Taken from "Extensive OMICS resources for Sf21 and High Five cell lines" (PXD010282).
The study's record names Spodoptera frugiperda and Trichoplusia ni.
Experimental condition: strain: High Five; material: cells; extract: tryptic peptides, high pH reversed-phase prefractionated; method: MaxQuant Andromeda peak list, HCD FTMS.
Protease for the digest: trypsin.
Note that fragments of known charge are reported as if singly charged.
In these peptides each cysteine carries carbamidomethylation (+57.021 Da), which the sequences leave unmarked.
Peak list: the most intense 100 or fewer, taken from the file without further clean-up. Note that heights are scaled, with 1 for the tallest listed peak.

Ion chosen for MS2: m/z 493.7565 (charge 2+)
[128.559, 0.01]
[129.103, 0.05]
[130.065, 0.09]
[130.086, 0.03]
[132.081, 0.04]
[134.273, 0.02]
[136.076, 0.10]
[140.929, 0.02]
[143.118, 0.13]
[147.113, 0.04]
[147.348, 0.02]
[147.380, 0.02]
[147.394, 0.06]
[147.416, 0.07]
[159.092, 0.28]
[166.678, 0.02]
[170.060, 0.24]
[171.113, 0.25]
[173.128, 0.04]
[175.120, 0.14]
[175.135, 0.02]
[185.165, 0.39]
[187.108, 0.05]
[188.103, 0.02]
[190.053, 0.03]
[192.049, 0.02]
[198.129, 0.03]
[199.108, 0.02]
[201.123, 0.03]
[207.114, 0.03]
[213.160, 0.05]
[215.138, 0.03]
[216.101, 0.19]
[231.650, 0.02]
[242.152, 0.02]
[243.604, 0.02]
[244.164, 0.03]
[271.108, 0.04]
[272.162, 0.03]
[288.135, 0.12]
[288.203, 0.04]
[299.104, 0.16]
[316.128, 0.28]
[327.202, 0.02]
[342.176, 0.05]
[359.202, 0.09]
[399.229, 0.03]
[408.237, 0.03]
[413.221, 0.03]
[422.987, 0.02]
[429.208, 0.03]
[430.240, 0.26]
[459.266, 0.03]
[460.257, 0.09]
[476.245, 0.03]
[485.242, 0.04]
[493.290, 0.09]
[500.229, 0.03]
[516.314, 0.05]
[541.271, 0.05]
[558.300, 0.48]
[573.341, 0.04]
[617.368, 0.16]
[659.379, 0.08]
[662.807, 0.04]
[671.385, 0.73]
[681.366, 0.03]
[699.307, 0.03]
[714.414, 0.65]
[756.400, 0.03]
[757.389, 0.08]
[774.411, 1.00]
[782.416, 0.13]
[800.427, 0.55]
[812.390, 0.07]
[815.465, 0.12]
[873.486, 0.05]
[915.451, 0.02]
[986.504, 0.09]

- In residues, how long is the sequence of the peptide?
  8 residues in total.

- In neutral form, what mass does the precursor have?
  Take the m/z, subtract 1.00728, multiply what remains by 2, and you get 985.498 Da.

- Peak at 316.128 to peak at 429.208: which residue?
  Taking the difference yields 113.080, in agreement with leucine or isoleucine (L/I), residue mass 113.084.

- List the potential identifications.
  WEIQAPSR (prob. 99%)

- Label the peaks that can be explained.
  175.120 = y1, 359.202 = y3, 430.240 = y4, 558.300 = y5, 671.385 = y6, 800.427 = y7, 316.128 = b2, 429.208 = b3, 812.390 = b7, 342.176 = y3-NH3, 413.221 = y4-NH3, 207.114 = y4-NH3^2, 541.271 = y5-NH3, 782.416 = y7-H2O, 288.135 = a2, 485.242 = precursor-NH3^2, 986.504 = precursor, 159.092 = immonium W

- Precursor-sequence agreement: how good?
  Theoretical m/z = 493.7563, thus error = +0.3 ppm.